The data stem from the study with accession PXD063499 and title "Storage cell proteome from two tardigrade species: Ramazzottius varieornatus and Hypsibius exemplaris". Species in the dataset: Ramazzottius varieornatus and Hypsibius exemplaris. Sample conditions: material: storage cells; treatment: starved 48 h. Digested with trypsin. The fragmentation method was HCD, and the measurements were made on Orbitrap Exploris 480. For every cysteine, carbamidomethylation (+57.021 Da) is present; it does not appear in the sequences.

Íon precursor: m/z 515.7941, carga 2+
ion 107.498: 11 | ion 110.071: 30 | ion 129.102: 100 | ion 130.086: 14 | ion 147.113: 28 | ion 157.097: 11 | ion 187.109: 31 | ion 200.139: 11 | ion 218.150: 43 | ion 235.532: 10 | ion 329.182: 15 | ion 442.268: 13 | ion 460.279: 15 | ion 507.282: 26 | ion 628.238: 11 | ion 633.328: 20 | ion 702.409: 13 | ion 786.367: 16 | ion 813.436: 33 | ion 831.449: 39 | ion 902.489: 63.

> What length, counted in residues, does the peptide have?
Residue count: 9.

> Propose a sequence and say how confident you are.
1. KAEIELEAK (prob. 99%)

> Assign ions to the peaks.
147.113 is y1; 218.150 is y2; 460.279 is y4; 702.409 is y6; 831.449 is y7; 902.489 is y8; 200.139 is b2; 329.182 is b3; 442.268 is b4; 813.436 is b7; 129.102 is y1-H2O; 130.086 is y1-NH3; 507.282 is precursor-NH3 2+

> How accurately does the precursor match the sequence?
A theoretical m/z of 515.7926 puts the error at +2.9 ppm.

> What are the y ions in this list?
y1, y2, y4, y6, y7 and y8.